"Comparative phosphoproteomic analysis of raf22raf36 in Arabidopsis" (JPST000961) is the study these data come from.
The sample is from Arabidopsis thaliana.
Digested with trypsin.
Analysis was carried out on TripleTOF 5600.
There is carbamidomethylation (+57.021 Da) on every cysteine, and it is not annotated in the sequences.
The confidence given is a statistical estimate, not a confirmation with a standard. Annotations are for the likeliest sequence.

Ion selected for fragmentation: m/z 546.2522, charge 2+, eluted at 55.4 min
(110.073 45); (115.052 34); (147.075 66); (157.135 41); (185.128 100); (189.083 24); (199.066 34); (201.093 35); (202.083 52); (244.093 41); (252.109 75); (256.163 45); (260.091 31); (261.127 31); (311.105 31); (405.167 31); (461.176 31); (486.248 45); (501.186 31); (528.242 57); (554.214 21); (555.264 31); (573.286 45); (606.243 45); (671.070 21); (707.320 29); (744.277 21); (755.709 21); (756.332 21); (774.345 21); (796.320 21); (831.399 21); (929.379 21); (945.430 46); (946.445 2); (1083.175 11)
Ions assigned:
147.075,y1
405.167,y4
606.243,y6
185.128,b2
256.163,b3
486.248,b5
573.286,b6
774.345,b8
831.399,b9
945.430,b10
244.093,y2-17
555.264,b6-18
756.332,b8-18
157.135,a2
Rank 1: LAAETSNSGNQ, 0.99
PTMs: none
Chemical formula: C42H70N14O20
Precursor mass error: +0.7 ppm
Intensity explained: 47%
Cleavages seen: 8 of 10
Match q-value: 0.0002
Residues the ladder does not order: L1-A2, E4-T5